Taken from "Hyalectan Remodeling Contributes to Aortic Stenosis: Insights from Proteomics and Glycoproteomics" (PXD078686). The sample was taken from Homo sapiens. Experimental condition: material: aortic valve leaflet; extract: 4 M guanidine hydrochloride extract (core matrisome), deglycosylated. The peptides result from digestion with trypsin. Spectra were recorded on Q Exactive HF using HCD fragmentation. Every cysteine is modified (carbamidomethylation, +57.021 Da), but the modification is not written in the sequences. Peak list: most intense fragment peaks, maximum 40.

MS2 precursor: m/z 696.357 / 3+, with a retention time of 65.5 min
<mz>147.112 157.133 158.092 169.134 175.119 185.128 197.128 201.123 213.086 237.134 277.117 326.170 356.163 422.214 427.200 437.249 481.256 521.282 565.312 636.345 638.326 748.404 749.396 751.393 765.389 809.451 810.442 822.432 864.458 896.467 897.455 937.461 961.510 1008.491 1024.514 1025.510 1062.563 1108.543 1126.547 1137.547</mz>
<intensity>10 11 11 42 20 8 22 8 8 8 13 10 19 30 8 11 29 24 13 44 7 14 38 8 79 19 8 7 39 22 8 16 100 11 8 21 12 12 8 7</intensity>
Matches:
1. NAVHVN[Deamidated]LFETPVEAQYVR | fairly high, 95%
Modifications: deamidation on N6
Intensity explained: 78%
Bond coverage: 12 of 17
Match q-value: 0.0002
Observed mass: 2086.049 Da
Annotation: y1+ (175.119); y3+ (437.249); y4+ (565.312); y5+ (636.345); y6+ (765.389); y7+ (864.458); y8+ (961.510); y8++ (481.256); y9+ (1062.563); b4+ (422.214); b5+ (521.282); b7+ (749.396); b8+ (896.467); b9+ (1025.510); b10+ (1126.547); b9-NH3+ (1008.491); b10-H2O+ (1108.543); a2+ (158.092); internal PV-CO (169.134); internal PV (197.128); internal VH (237.134); internal FE (277.117); internal PVE (326.170)